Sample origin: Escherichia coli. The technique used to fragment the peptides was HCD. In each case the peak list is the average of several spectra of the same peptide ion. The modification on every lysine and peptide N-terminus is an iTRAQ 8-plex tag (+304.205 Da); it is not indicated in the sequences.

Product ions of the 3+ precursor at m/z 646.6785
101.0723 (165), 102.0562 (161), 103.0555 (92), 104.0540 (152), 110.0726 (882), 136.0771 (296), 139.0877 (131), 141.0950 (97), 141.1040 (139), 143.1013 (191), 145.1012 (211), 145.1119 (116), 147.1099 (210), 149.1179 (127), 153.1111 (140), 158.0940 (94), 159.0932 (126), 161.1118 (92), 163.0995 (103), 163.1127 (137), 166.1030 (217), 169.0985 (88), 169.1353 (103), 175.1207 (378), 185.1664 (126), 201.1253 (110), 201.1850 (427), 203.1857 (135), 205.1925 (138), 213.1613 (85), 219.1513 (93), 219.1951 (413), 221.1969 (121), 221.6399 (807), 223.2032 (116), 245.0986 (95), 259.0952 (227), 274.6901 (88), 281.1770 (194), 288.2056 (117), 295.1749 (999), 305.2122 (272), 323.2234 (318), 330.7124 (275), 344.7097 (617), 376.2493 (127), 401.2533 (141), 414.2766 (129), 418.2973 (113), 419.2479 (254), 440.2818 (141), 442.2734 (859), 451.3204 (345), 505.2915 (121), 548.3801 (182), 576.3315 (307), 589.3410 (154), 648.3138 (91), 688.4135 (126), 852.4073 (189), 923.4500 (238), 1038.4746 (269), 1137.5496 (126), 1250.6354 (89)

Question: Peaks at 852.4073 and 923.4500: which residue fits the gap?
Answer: Difference 71.0427, in line with alanine (A) (residue mass 71.0371).

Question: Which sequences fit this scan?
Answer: HFVLVDAGFNDLMR [0.99]

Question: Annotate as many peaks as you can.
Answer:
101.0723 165 unassigned
102.0562 161 unassigned
103.0555 92 unassigned
104.0540 152 imm M
110.0726 882 imm H
136.0771 296 unassigned
139.0877 131 unassigned
141.0950 97 unassigned
141.1040 139 unassigned
143.1013 191 unassigned
145.1012 211 unassigned
145.1119 116 unassigned
147.1099 210 unassigned
149.1179 127 unassigned
153.1111 140 unassigned
158.0940 94 y_1-NH3+
159.0932 126 unassigned
161.1118 92 unassigned
163.0995 103 unassigned
163.1127 137 unassigned
166.1030 217 unassigned
169.0985 88 unassigned
169.1353 103 unassigned
175.1207 378 y_1+
185.1664 126 int VL-CO
201.1253 110 unassigned
201.1850 427 unassigned
203.1857 135 unassigned
205.1925 138 unassigned
213.1613 85 int VL
219.1513 93 unassigned
219.1951 413 unassigned
221.1969 121 unassigned
221.6399 807 b_1++
223.2032 116 unassigned
245.0986 95 unassigned
259.0952 227 unassigned
274.6901 88 unassigned
281.1770 194 unassigned
288.2056 117 unassigned
295.1749 999 b_2++
305.2122 272 intact tag
323.2234 318 unassigned
330.7124 275 unassigned
344.7097 617 b_3++
376.2493 127 unassigned
401.2533 141 b_4++
414.2766 129 a_1+
418.2973 113 unassigned
419.2479 254 y_3+
440.2818 141 unassigned
442.2734 859 b_1+
451.3204 345 unassigned
505.2915 121 unassigned
548.3801 182 unassigned
576.3315 307 unassigned
589.3410 154 b_2+
648.3138 91 y_5+
688.4135 126 b_3+
852.4073 189 y_7+
923.4500 238 y_8+
1038.4746 269 y_9+
1137.5496 126 y_10+
1250.6354 89 y_11+